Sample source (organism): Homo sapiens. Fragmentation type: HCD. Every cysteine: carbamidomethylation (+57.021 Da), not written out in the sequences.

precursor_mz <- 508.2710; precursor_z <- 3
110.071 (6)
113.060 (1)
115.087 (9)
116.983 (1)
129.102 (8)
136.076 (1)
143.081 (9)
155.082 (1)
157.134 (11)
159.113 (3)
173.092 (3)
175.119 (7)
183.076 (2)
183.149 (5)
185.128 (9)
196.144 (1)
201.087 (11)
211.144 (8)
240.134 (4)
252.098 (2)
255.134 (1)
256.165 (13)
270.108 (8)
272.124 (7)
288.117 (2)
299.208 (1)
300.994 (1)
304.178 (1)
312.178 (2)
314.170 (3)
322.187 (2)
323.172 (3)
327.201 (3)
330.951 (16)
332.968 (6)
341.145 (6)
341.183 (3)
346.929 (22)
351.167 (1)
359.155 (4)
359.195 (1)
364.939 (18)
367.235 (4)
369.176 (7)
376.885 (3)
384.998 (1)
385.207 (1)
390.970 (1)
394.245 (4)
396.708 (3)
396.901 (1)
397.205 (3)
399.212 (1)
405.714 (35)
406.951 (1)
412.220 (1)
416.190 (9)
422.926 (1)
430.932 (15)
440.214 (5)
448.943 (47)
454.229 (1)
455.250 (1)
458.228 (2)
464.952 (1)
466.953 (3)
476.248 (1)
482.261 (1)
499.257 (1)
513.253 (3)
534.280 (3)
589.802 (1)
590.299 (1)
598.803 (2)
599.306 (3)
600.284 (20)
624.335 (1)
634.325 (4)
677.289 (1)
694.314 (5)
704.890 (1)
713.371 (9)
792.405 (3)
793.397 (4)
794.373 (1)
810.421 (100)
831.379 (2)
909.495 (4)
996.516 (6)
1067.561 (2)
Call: AALAEASVPLSNSHR (0.99)
Modifications: none | Formula: C64H107N21O22 | Precursor neutral mass: 1521.791 Da
Fragment matches:
110.071,imm(H)
115.087,a2
143.081,b2
157.134,int(AL-CO)
173.092,int(AE-CO)
175.119,y1
183.076,int(AE-H2O)
183.149,int(PL-CO)
185.128,int(AL)
201.087,int(AE)
211.144,int(PL)
256.165,b3
270.108,int(EAS-H2O)
272.124,int(AEA)
288.117,int(EAS)
299.208,a4
312.178,y2
314.170,int(LAE)
327.201,b4
359.155,int(AEAS)
385.207,int(ALAE)
396.708,y7-H2O++
397.205,y7-NH3++
399.212,y3
405.714,y7++
412.220,int(PLSN)
455.250,y8++
513.253,y4
534.280,y10++
589.802,y11-H2O++
590.299,y11-NH3++
598.803,y11++
600.284,y5
634.325,y12++
713.371,b8
792.405,y7-H2O
793.397,y7-NH3
810.421,b9
909.495,y8
996.516,y9
1067.561,y10